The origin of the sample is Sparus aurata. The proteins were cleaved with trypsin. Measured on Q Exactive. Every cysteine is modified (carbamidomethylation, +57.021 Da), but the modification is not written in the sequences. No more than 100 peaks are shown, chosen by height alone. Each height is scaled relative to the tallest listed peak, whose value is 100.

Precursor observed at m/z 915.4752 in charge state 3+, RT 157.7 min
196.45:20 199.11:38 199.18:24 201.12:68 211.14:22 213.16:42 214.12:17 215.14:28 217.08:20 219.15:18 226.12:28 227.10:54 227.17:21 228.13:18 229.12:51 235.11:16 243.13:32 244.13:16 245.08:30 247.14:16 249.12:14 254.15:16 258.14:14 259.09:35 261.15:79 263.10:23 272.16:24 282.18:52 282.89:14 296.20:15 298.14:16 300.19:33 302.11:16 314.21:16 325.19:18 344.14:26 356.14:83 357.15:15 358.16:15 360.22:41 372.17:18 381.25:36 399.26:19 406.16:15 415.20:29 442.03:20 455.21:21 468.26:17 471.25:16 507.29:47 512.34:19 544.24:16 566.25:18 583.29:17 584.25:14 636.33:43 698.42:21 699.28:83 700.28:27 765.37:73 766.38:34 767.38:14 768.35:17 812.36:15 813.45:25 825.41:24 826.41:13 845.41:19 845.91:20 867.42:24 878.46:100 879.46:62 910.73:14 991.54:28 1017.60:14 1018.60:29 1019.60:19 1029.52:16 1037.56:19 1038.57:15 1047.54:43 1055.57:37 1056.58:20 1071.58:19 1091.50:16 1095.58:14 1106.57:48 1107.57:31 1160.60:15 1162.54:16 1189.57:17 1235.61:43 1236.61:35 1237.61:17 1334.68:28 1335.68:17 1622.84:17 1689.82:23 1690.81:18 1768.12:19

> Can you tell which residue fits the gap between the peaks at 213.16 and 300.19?
Gap of 87.03 observed, consistent with residue mass 87.03 for serine (S).

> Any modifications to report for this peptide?
No.

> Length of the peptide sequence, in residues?
23 residues long.

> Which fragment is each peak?
b2	213.16
y2-NH3	244.13
y4^2+	254.15
y2	261.15
b3-H2O	282.18
b3	300.19
internal-VED	344.14
internal-EPE	356.14
internal-EPE M+1	357.15
internal-DLE	358.16
y3	360.22
internal-LEE	372.17
b4-H2O	381.25
b4	399.26
internal-EEF	406.16
internal-LWD	415.20
internal-DLEP	455.21
y4	507.29
b5	512.34
internal-WDLE	544.24
internal-PEEVE	584.25
y5	636.33
b6	698.42
internal-PEEVED	699.28
internal-PEEVED M+1	700.28
y6	765.37
y6 M+1	766.38
y6 M+2	767.38
b7	813.45
y14^2+	845.41
y14^2+ M+1	845.91
y7	878.46
y7 M+1	879.46
y8	991.54
b9-H2O	1037.56
b9-H2O M+1	1038.57
b9	1055.57
y9	1106.57
y9 M+1	1107.57
y10	1235.61
y10 M+1	1236.61
y10 M+2	1237.61
y11	1334.68
y11 M+1	1335.68
y14	1689.82
y14 M+1	1690.81

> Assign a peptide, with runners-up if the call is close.
VLSVLWDLEPEEVEDILEEFVNK
Estimated confidence: 90%
Also possible: none found

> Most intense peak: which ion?
The m/z 878.46 peak is y7, meaning the last 7 residues (LEEFVNK), charge 1+.

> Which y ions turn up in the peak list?
y2, y3, y4, y5, y6, y7, y8, y9, y10, y11 and y14.

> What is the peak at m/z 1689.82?
The ion observed at m/z 1689.82 is y14. It represents the last 14 residues (PEEVEDILEEFVNK), charge 1+.